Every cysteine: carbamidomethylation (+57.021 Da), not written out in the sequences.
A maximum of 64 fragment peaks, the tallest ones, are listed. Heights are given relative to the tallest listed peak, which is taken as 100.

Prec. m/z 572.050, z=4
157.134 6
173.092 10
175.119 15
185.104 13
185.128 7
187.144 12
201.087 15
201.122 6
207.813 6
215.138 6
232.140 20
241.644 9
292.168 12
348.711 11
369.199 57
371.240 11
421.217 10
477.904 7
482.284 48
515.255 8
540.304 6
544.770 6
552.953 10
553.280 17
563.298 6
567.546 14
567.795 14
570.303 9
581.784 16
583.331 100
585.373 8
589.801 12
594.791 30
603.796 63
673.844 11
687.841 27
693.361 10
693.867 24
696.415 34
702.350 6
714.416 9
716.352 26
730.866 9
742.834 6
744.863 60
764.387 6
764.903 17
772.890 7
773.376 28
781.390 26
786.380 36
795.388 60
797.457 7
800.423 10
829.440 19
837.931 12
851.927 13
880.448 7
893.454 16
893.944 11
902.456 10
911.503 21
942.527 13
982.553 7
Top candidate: RLNADRDYTTPAGGTLTLHGR
Match confidence: 0.99
Modifications: none
Molecular formula: C96H157N33O32
Explained intensity: 68%
Backbone bonds with an ion: 12 of 20
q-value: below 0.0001
Protein: Malate synthase G (glcB, A0AAW3NCS4)
Location: 310-330
Measured neutral mass: 2284.171 Da
Order not fixed by the main ion series: R1-D5, R6-D7, Y8-T10, P11-A12
Identified fragments:
175.119,y1
232.140,y2
369.199,y3
185.104,y3++
482.284,y4
241.644,y4++
583.331,y5
292.168,y5++
696.415,y6
348.711,y6++
797.457,y7
911.503,y9
540.304,y11++
570.303,b5
421.217,b7++
603.796,b10++
687.841,b12++
716.352,b13++
477.904,b13+++
744.863,b14++
795.388,b15++
851.927,b16++
902.456,b17++
594.791,b10-H2O++
786.380,b15-H2O++
893.454,b17-H2O++
893.944,b17-NH3++
567.546,prec-H2O++++
567.795,prec-NH3++++
187.144,internal-TL-CO
215.138,internal-TL

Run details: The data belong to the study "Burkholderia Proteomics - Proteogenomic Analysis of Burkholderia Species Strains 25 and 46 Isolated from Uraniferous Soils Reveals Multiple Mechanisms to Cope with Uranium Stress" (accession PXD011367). Sample source (organism): Burkholderia sp. H5.7(2011). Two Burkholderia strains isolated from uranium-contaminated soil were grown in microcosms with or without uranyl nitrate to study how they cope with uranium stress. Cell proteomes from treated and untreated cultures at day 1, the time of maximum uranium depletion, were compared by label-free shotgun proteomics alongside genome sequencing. Conditions of this sample: strain: SRS-46; genome: SAMN08567954; material: cells; treatment: uranyl nitrate; dose: 1000 µM uranium; time: 1 day; medium: 4 M medium with 0.04% yeast extract. Peptides were generated by digestion with trypsin. Acquisition was done on Q Exactive.